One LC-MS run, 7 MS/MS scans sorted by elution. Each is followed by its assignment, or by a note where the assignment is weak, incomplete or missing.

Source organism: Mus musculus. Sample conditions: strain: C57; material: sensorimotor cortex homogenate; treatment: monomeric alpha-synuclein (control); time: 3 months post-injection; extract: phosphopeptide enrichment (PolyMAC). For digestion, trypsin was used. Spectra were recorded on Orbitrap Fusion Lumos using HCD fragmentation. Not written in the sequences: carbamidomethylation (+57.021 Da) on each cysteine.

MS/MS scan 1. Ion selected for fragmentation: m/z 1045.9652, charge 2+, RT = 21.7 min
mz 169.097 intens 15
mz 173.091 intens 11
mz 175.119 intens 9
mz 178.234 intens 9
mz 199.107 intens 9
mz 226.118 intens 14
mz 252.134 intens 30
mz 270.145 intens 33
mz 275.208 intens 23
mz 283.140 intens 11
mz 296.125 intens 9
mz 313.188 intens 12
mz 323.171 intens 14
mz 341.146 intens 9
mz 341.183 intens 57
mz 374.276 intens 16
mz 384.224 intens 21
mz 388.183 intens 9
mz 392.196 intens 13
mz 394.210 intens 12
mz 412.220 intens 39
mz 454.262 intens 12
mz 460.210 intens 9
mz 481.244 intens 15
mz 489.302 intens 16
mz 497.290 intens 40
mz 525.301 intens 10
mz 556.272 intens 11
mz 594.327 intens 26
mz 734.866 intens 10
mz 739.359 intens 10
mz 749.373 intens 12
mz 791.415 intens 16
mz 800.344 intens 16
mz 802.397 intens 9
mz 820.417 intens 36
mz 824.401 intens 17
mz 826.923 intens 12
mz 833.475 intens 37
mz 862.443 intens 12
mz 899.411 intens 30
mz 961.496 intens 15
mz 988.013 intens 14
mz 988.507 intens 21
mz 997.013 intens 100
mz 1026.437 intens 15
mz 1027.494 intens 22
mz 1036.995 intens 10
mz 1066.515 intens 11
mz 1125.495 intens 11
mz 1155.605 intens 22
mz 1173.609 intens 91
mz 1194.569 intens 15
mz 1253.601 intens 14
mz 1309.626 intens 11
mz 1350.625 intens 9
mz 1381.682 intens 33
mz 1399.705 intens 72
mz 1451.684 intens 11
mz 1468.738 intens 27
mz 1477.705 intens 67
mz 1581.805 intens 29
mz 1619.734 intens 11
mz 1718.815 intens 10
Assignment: ATQSQPADQELGSNS[Phospho]PPQR
ID confidence: 75%
Not ruled out: ATQSQPADQELGS[Phospho]NSPPQR [25%]
The site of the modification is ambiguous.
Species: Mus musculus
Labelled peaks, assuming the first:
mz 169.097 intens 15 (?)
mz 173.091 intens 11 (b_2)
mz 175.119 intens 9 (y_1)
mz 178.234 intens 9 (?)
mz 199.107 intens 9 (?)
mz 226.118 intens 14 (?)
mz 252.134 intens 30 (?)
mz 270.145 intens 33 (?)
mz 275.208 intens 23 (?)
mz 283.140 intens 11 (b_3-H2O)
mz 296.125 intens 9 (?)
mz 313.188 intens 12 (?)
mz 323.171 intens 14 (?)
mz 341.146 intens 9 (?)
mz 341.183 intens 57 (?)
mz 374.276 intens 16 (?)
mz 384.224 intens 21 (?)
mz 388.183 intens 9 (b_4)
mz 392.196 intens 13 (?)
mz 394.210 intens 12 (?)
mz 412.220 intens 39 (?)
mz 454.262 intens 12 (?)
mz 460.210 intens 9 (?)
mz 481.244 intens 15 (?)
mz 489.302 intens 16 (?)
mz 497.290 intens 40 (y_4)
mz 525.301 intens 10 (?)
mz 556.272 intens 11 (?)
mz 594.327 intens 26 (?)
mz 734.866 intens 10 (?)
mz 739.359 intens 10 (y_14-H3PO4++)
mz 749.373 intens 12 (?)
mz 791.415 intens 16 (?)
mz 800.344 intens 16 (?)
mz 802.397 intens 9 (?)
mz 820.417 intens 36 (?)
mz 824.401 intens 17 (y_8-H3PO4)
mz 826.923 intens 12 (?)
mz 833.475 intens 37 (?)
mz 862.443 intens 12 (?)
mz 899.411 intens 30 (?)
mz 961.496 intens 15 (?)
mz 988.013 intens 14 (?)
mz 988.507 intens 21 (?)
mz 997.013 intens 100 (?)
mz 1026.437 intens 15 (?)
mz 1027.494 intens 22 (?)
mz 1036.995 intens 10 (?)
mz 1066.515 intens 11 (y_10-H3PO4)
mz 1125.495 intens 11 (?)
mz 1155.605 intens 22 (?)
mz 1173.609 intens 91 (?)
mz 1194.569 intens 15 (y_11-H3PO4)
mz 1253.601 intens 14 (?)
mz 1309.626 intens 11 (y_12-H3PO4)
mz 1350.625 intens 9 (?)
mz 1381.682 intens 33 (?)
mz 1399.705 intens 72 (?)
mz 1451.684 intens 11 (?)
mz 1468.738 intens 27 (?)
mz 1477.705 intens 67 (y_14-H3PO4)
mz 1581.805 intens 29 (?)
mz 1619.734 intens 11 (?)
mz 1718.815 intens 10 (?)

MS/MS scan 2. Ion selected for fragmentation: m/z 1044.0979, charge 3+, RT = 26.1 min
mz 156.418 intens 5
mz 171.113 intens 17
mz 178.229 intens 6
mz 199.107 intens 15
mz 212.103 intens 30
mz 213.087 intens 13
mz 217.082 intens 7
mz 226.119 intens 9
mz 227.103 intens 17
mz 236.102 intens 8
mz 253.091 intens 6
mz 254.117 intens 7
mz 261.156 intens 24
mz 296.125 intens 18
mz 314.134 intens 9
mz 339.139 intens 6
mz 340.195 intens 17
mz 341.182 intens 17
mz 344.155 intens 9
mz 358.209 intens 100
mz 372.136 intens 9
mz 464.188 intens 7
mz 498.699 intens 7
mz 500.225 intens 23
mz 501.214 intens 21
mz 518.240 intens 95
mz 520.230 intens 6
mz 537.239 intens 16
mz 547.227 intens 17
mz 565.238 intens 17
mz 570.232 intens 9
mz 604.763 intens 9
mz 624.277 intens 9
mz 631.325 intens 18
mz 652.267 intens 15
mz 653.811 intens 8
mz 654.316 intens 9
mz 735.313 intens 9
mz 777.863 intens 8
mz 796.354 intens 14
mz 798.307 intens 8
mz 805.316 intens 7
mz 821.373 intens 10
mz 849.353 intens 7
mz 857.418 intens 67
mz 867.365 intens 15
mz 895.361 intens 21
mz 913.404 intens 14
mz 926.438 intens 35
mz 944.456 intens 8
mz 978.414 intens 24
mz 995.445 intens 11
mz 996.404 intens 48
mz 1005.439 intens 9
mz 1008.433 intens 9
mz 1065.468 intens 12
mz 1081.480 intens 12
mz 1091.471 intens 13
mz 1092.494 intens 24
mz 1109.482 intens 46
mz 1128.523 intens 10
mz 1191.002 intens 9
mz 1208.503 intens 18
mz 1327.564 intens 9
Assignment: TPDGGHSSQEIKSETSS[Phospho]NPSS[Phospho]PEICPNK
ID confidence: 55%
Not ruled out: TPDGGHSSQEIKSETSS[Phospho]NPS[Phospho]SPEICPNK [25%]; something else [20%]
The site of the modification is ambiguous.
Labelled peaks, assuming the first:
mz 156.418 intens 5 (?)
mz 171.113 intens 17 (a_2)
mz 178.229 intens 6 (?)
mz 199.107 intens 15 (b_2)
mz 212.103 intens 30 (internal NP)
mz 213.087 intens 13 (internal PD)
mz 217.082 intens 7 (internal SE)
mz 226.119 intens 9 (?)
mz 227.103 intens 17 (internal PE)
mz 236.102 intens 8 (?)
mz 253.091 intens 6 (?)
mz 254.117 intens 7 (?)
mz 261.156 intens 24 (y_2)
mz 296.125 intens 18 (b_3-H2O)
mz 314.134 intens 9 (b_3)
mz 339.139 intens 6 (internal GGHS)
mz 340.195 intens 17 (?)
mz 341.182 intens 17 (y_3-NH3)
mz 344.155 intens 9 (?)
mz 358.209 intens 100 (y_3)
mz 372.136 intens 9 (internal CPN)
mz 464.188 intens 7 (internal PDGGH)
mz 498.699 intens 7 (b_10++)
mz 500.225 intens 23 (?)
mz 501.214 intens 21 (y_4-NH3)
mz 518.240 intens 95 (y_4)
mz 520.230 intens 6 (?)
mz 537.239 intens 16 (a_6)
mz 547.227 intens 17 (b_6-H2O)
mz 565.238 intens 17 (b_6)
mz 570.232 intens 9 (?)
mz 604.763 intens 9 (y_10++)
mz 624.277 intens 9 (a_7)
mz 631.325 intens 18 (y_5)
mz 652.267 intens 15 (b_7)
mz 653.811 intens 8 (b_13-H2O++)
mz 654.316 intens 9 (b_13-H2O++ isotope)
mz 735.313 intens 9 (?)
mz 777.863 intens 8 (b_15++)
mz 796.354 intens 14 (?)
mz 798.307 intens 8 (?)
mz 805.316 intens 7 (?)
mz 821.373 intens 10 (b_16++)
mz 849.353 intens 7 (b_9-H2O)
mz 857.418 intens 67 (y_7)
mz 867.365 intens 15 (b_9)
mz 895.361 intens 21 (?)
mz 913.404 intens 14 (?)
mz 926.438 intens 35 (y_8-H3PO4)
mz 944.456 intens 8 (?)
mz 978.414 intens 24 (?)
mz 995.445 intens 11 (?)
mz 996.404 intens 48 (b_10)
mz 1005.439 intens 9 (?)
mz 1008.433 intens 9 (?)
mz 1065.468 intens 12 (?)
mz 1081.480 intens 12 (?)
mz 1091.471 intens 13 (b_11-H2O)
mz 1092.494 intens 24 (?)
mz 1109.482 intens 46 (b_11)
mz 1128.523 intens 10 (?)
mz 1191.002 intens 9 (?)
mz 1208.503 intens 18 (y_10)
mz 1327.564 intens 9 (?)

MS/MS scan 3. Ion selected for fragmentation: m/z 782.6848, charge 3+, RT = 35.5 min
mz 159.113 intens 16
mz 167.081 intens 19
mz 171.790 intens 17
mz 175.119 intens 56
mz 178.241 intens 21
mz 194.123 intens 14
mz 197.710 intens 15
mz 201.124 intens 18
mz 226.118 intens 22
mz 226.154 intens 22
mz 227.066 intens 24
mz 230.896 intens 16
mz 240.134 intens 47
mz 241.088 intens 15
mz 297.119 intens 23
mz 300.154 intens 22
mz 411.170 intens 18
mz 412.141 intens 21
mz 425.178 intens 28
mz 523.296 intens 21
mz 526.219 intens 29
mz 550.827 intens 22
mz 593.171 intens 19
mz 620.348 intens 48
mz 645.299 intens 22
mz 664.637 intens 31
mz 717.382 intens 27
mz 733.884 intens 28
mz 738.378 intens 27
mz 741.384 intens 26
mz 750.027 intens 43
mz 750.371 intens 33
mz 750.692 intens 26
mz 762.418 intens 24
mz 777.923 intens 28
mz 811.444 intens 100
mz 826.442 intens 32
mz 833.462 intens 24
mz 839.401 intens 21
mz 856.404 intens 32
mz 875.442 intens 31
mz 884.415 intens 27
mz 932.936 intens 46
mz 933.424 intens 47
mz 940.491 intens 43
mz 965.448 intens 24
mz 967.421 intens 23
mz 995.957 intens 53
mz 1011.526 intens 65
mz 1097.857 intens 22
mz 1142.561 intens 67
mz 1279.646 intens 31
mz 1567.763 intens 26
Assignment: ASVGS[Phospho]PGGSSEAHMAEPTLSTHR
ID confidence: 85%
Not ruled out: something else [15%]
Modified residues: phosphorylation on S5; Mass error: +9.3 ppm; Bonds covered: 9 of 22; Species: Mus musculus
Labelled peaks:
mz 159.113 intens 16 (?)
mz 167.081 intens 19 (?)
mz 171.790 intens 17 (?)
mz 175.119 intens 56 (y_1)
mz 178.241 intens 21 (?)
mz 194.123 intens 14 (?)
mz 197.710 intens 15 (?)
mz 201.124 intens 18 (?)
mz 226.118 intens 22 (?)
mz 226.154 intens 22 (?)
mz 227.066 intens 24 (?)
mz 230.896 intens 16 (?)
mz 240.134 intens 47 (b_3-H2O)
mz 241.088 intens 15 (?)
mz 297.119 intens 23 (?)
mz 300.154 intens 22 (?)
mz 411.170 intens 18 (?)
mz 412.141 intens 21 (?)
mz 425.178 intens 28 (internal SEAH)
mz 523.296 intens 21 (?)
mz 526.219 intens 29 (?)
mz 550.827 intens 22 (?)
mz 593.171 intens 19 (?)
mz 620.348 intens 48 (?)
mz 645.299 intens 22 (?)
mz 664.637 intens 31 (?)
mz 717.382 intens 27 (?)
mz 733.884 intens 28 (?)
mz 738.378 intens 27 (?)
mz 741.384 intens 26 (?)
mz 750.027 intens 43 (p-H3PO4+++)
mz 750.371 intens 33 (?)
mz 750.692 intens 26 (?)
mz 762.418 intens 24 (?)
mz 777.923 intens 28 (?)
mz 811.444 intens 100 (y_7)
mz 826.442 intens 32 (?)
mz 833.462 intens 24 (?)
mz 839.401 intens 21 (?)
mz 856.404 intens 32 (?)
mz 875.442 intens 31 (?)
mz 884.415 intens 27 (y_17++)
mz 932.936 intens 46 (y_18++)
mz 933.424 intens 47 (?)
mz 940.491 intens 43 (y_8)
mz 965.448 intens 24 (?)
mz 967.421 intens 23 (b_20++)
mz 995.957 intens 53 (y_20-H3PO4++)
mz 1011.526 intens 65 (y_9)
mz 1097.857 intens 22 (?)
mz 1142.561 intens 67 (y_10)
mz 1279.646 intens 31 (y_11)
mz 1567.763 intens 26 (?)

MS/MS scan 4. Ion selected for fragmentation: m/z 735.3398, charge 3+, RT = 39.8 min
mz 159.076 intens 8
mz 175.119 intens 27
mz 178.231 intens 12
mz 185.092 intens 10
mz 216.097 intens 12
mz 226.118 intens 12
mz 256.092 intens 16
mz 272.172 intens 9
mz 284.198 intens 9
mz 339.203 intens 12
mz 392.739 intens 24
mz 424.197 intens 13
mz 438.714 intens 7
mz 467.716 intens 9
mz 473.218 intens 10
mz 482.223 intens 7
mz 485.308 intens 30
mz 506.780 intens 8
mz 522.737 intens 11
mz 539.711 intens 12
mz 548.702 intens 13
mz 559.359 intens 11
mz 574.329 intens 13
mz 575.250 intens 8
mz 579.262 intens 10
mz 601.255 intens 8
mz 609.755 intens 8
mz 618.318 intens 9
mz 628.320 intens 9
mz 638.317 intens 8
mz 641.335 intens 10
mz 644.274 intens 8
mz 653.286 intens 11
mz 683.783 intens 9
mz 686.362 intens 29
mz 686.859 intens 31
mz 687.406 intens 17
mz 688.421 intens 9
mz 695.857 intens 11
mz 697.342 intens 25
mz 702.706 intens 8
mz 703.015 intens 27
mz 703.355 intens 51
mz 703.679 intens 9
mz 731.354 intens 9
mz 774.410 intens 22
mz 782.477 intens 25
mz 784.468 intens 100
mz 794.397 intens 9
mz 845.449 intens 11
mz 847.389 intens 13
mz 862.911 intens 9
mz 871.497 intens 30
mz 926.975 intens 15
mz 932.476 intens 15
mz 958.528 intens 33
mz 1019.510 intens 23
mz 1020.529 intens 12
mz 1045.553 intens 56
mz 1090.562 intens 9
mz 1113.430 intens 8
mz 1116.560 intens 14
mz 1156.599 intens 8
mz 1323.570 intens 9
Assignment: QGSATS[Phospho]AASATTASSAAEGTLQR
ID confidence: 35%
Not ruled out: QGSAT[Phospho]SAASATTASSAAEGTLQR [20%]; QGSATSAAS[Phospho]ATTASSAAEGTLQR [15%]; something else [30%]
The site of the modification is ambiguous.
Labelled peaks, assuming the first:
mz 159.076 intens 8 (?)
mz 175.119 intens 27 (y_1)
mz 178.231 intens 12 (?)
mz 185.092 intens 10 (?)
mz 216.097 intens 12 (?)
mz 226.118 intens 12 (?)
mz 256.092 intens 16 (b_3-NH3)
mz 272.172 intens 9 (?)
mz 284.198 intens 9 (?)
mz 339.203 intens 12 (?)
mz 392.739 intens 24 (?)
mz 424.197 intens 13 (?)
mz 438.714 intens 7 (?)
mz 467.716 intens 9 (?)
mz 473.218 intens 10 (?)
mz 482.223 intens 7 (?)
mz 485.308 intens 30 (?)
mz 506.780 intens 8 (?)
mz 522.737 intens 11 (?)
mz 539.711 intens 12 (?)
mz 548.702 intens 13 (?)
mz 559.359 intens 11 (?)
mz 574.329 intens 13 (y_5)
mz 575.250 intens 8 (?)
mz 579.262 intens 10 (?)
mz 601.255 intens 8 (?)
mz 609.755 intens 8 (?)
mz 618.318 intens 9 (?)
mz 628.320 intens 9 (?)
mz 638.317 intens 8 (y_13-NH3++)
mz 641.335 intens 10 (?)
mz 644.274 intens 8 (?)
mz 653.286 intens 11 (?)
mz 683.783 intens 9 (?)
mz 686.362 intens 29 (?)
mz 686.859 intens 31 (?)
mz 687.406 intens 17 (?)
mz 688.421 intens 9 (?)
mz 695.857 intens 11 (?)
mz 697.342 intens 25 (?)
mz 702.706 intens 8 (?)
mz 703.015 intens 27 (?)
mz 703.355 intens 51 (?)
mz 703.679 intens 9 (?)
mz 731.354 intens 9 (?)
mz 774.410 intens 22 (y_7)
mz 782.477 intens 25 (?)
mz 784.468 intens 100 (?)
mz 794.397 intens 9 (?)
mz 845.449 intens 11 (y_8)
mz 847.389 intens 13 (?)
mz 862.911 intens 9 (?)
mz 871.497 intens 30 (?)
mz 926.975 intens 15 (?)
mz 932.476 intens 15 (y_9)
mz 958.528 intens 33 (?)
mz 1019.510 intens 23 (y_10)
mz 1020.529 intens 12 (?)
mz 1045.553 intens 56 (?)
mz 1090.562 intens 9 (?)
mz 1113.430 intens 8 (?)
mz 1116.560 intens 14 (?)
mz 1156.599 intens 8 (?)
mz 1323.570 intens 9 (?)

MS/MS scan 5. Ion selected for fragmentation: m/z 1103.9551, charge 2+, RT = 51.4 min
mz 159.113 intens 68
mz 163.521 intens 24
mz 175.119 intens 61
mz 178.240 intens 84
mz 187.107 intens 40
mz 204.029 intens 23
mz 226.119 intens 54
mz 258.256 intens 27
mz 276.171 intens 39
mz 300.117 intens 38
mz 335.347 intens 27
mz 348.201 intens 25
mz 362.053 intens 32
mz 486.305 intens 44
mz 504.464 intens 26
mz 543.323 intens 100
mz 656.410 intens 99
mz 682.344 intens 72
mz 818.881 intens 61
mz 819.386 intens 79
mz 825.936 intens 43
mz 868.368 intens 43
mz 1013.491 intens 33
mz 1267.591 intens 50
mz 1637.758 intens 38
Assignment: SVST[Phospho]PSDAGSQDS[Phospho]GDLGPLTR
ID confidence: 15%
Not ruled out: SVSTPSDAGS[Phospho]QDS[Phospho]GDLGPLTR [15%]; SVST[Phospho]PSDAGS[Phospho]QDSGDLGPLTR [10%]; SVSTPS[Phospho]DAGSQDS[Phospho]GDLGPLTR [10%]; something else [50%]
The site of the modification is ambiguous.
Labelled peaks, assuming the first:
mz 159.113 intens 68 (a_2)
mz 163.521 intens 24 (?)
mz 175.119 intens 61 (y_1)
mz 178.240 intens 84 (?)
mz 187.107 intens 40 (b_2)
mz 204.029 intens 23 (?)
mz 226.119 intens 54 (?)
mz 258.256 intens 27 (?)
mz 276.171 intens 39 (y_2)
mz 300.117 intens 38 (internal PSD)
mz 335.347 intens 27 (?)
mz 348.201 intens 25 (?)
mz 362.053 intens 32 (?)
mz 486.305 intens 44 (y_4)
mz 504.464 intens 26 (?)
mz 543.323 intens 100 (y_5)
mz 656.410 intens 99 (y_6)
mz 682.344 intens 72 (?)
mz 818.881 intens 61 (?)
mz 819.386 intens 79 (?)
mz 825.936 intens 43 (?)
mz 868.368 intens 43 (y_17-NH3++)
mz 1013.491 intens 33 (?)
mz 1267.591 intens 50 (?)
mz 1637.758 intens 38 (?)

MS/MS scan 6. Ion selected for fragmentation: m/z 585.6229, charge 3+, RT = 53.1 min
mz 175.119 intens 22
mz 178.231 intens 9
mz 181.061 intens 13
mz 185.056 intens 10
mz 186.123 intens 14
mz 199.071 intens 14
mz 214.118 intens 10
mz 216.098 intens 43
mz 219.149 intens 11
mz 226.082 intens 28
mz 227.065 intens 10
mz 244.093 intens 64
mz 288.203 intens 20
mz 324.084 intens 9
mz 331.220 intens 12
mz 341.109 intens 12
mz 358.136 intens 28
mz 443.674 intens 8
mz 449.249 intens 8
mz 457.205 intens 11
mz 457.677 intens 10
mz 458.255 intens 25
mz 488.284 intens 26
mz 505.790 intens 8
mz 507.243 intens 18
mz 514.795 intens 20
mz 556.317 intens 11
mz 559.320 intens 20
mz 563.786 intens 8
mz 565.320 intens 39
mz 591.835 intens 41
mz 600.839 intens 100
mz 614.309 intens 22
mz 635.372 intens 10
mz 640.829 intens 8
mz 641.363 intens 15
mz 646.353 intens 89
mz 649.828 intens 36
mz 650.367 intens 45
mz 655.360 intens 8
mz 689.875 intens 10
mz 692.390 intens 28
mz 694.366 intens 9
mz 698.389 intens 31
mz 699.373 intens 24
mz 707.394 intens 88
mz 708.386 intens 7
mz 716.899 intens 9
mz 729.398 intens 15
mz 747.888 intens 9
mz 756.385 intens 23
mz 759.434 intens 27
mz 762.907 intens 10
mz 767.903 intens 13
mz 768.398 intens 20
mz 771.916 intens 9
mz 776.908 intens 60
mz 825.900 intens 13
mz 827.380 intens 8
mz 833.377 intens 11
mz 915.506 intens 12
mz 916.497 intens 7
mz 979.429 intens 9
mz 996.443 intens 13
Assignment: NENVATLSVSS[Phospho]LERR
ID confidence: 50%
Not ruled out: NENVATLSVS[Phospho]SLERR [40%]; NENVATLS[Phospho]VSSLERR [10%]
The site of the modification is ambiguous.
Species: Mus musculus
Labelled peaks, assuming the first:
mz 175.119 intens 22 (y_1)
mz 178.231 intens 9 (?)
mz 181.061 intens 13 (?)
mz 185.056 intens 10 (?)
mz 186.123 intens 14 (internal NV-CO)
mz 199.071 intens 14 (?)
mz 214.118 intens 10 (internal NV)
mz 216.098 intens 43 (a_2)
mz 219.149 intens 11 (?)
mz 226.082 intens 28 (b_2-H2O)
mz 227.065 intens 10 (b_2-NH3)
mz 244.093 intens 64 (b_2)
mz 288.203 intens 20 (?)
mz 324.084 intens 9 (?)
mz 331.220 intens 12 (y_2)
mz 341.109 intens 12 (b_3-NH3)
mz 358.136 intens 28 (b_3)
mz 443.674 intens 8 (?)
mz 449.249 intens 8 (?)
mz 457.205 intens 11 (b_4)
mz 457.677 intens 10 (?)
mz 458.255 intens 25 (y_8-H3PO4++)
mz 488.284 intens 26 (?)
mz 505.790 intens 8 (?)
mz 507.243 intens 18 (y_8++)
mz 514.795 intens 20 (y_9-H3PO4++)
mz 556.317 intens 11 (y_4-NH3)
mz 559.320 intens 20 (?)
mz 563.786 intens 8 (y_9++)
mz 565.320 intens 39 (y_10-H3PO4++)
mz 591.835 intens 41 (?)
mz 600.839 intens 100 (y_11-H3PO4++)
mz 614.309 intens 22 (y_10++)
mz 635.372 intens 10 (?)
mz 640.829 intens 8 (y_11-H2O++)
mz 641.363 intens 15 (?)
mz 646.353 intens 89 (?)
mz 649.828 intens 36 (y_11++)
mz 650.367 intens 45 (?)
mz 655.360 intens 8 (?)
mz 689.875 intens 10 (?)
mz 692.390 intens 28 (?)
mz 694.366 intens 9 (?)
mz 698.389 intens 31 (?)
mz 699.373 intens 24 (?)
mz 707.394 intens 88 (y_13-H3PO4++)
mz 708.386 intens 7 (?)
mz 716.899 intens 9 (?)
mz 729.398 intens 15 (y_6-H3PO4)
mz 747.888 intens 9 (?)
mz 756.385 intens 23 (y_13++)
mz 759.434 intens 27 (?)
mz 762.907 intens 10 (?)
mz 767.903 intens 13 (?)
mz 768.398 intens 20 (?)
mz 771.916 intens 9 (y_14-H3PO4++)
mz 776.908 intens 60 (?)
mz 825.900 intens 13 (?)
mz 827.380 intens 8 (y_6)
mz 833.377 intens 11 (?)
mz 915.506 intens 12 (y_8-H3PO4)
mz 916.497 intens 7 (?)
mz 979.429 intens 9 (?)
mz 996.443 intens 13 (y_8-NH3)
Further peaks fit a co-eluting peptide: VFDKDGNGYISAAELR (3+, m/z 585.63): y_2 (288.203); y_4 (488.284); y_5 (559.320); y_6 (646.353); y_7 (759.434); b_8 (833.377)

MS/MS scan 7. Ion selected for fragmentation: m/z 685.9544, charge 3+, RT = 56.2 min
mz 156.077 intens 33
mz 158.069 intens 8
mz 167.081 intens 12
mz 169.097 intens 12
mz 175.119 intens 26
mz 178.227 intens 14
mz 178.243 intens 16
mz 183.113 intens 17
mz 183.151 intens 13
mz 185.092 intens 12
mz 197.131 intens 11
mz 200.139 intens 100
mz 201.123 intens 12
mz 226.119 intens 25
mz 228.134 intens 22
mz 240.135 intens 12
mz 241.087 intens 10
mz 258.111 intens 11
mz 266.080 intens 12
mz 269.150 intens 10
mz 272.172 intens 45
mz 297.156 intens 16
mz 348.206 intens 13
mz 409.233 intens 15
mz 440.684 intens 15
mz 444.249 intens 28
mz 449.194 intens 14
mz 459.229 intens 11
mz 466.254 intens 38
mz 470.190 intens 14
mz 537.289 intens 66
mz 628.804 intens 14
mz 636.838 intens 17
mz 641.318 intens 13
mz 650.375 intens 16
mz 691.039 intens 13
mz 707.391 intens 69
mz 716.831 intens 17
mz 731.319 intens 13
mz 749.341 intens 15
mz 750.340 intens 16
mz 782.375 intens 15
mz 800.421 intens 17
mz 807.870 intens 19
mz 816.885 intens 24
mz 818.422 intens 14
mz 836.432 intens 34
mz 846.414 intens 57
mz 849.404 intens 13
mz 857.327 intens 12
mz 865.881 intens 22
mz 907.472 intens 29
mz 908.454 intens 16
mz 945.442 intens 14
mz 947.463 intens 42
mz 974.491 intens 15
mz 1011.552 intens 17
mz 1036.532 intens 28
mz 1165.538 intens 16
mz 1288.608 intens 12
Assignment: NIS[Phospho]LS[Phospho]SEEEAEGLAGHPR
ID confidence: 55%
Not ruled out: NIS[Phospho]LSS[Phospho]EEEAEGLAGHPR [40%]
The site of the modification is ambiguous.
Species: Mus musculus
Labelled peaks, assuming the first:
mz 156.077 intens 33 (?)
mz 158.069 intens 8 (?)
mz 167.081 intens 12 (?)
mz 169.097 intens 12 (?)
mz 175.119 intens 26 (y_1)
mz 178.227 intens 14 (?)
mz 178.243 intens 16 (?)
mz 183.113 intens 17 (?)
mz 183.151 intens 13 (?)
mz 185.092 intens 12 (?)
mz 197.131 intens 11 (?)
mz 200.139 intens 100 (a_2)
mz 201.123 intens 12 (?)
mz 226.119 intens 25 (?)
mz 228.134 intens 22 (b_2)
mz 240.135 intens 12 (?)
mz 241.087 intens 10 (?)
mz 258.111 intens 11 (internal AEG)
mz 266.080 intens 12 (?)
mz 269.150 intens 10 (y_5++)
mz 272.172 intens 45 (y_2)
mz 297.156 intens 16 (b_3-H3PO4)
mz 348.206 intens 13 (?)
mz 409.233 intens 15 (y_3)
mz 440.684 intens 15 (?)
mz 444.249 intens 28 (?)
mz 449.194 intens 14 (?)
mz 459.229 intens 11 (?)
mz 466.254 intens 38 (y_4)
mz 470.190 intens 14 (?)
mz 537.289 intens 66 (y_5)
mz 628.804 intens 14 (?)
mz 636.838 intens 17 (?)
mz 641.318 intens 13 (?)
mz 650.375 intens 16 (y_6)
mz 691.039 intens 13 (?)
mz 707.391 intens 69 (y_7)
mz 716.831 intens 17 (?)
mz 731.319 intens 13 (?)
mz 749.341 intens 15 (?)
mz 750.340 intens 16 (?)
mz 782.375 intens 15 (y_15-H3PO4++)
mz 800.421 intens 17 (?)
mz 807.870 intens 19 (?)
mz 816.885 intens 24 (?)
mz 818.422 intens 14 (y_8-H2O)
mz 836.432 intens 34 (y_8)
mz 846.414 intens 57 (?)
mz 849.404 intens 13 (?)
mz 857.327 intens 12 (?)
mz 865.881 intens 22 (y_16-H3PO4++)
mz 907.472 intens 29 (y_9)
mz 908.454 intens 16 (?)
mz 945.442 intens 14 (?)
mz 947.463 intens 42 (?)
mz 974.491 intens 15 (?)
mz 1011.552 intens 17 (?)
mz 1036.532 intens 28 (y_10)
mz 1165.538 intens 16 (y_11)
mz 1288.608 intens 12 (?)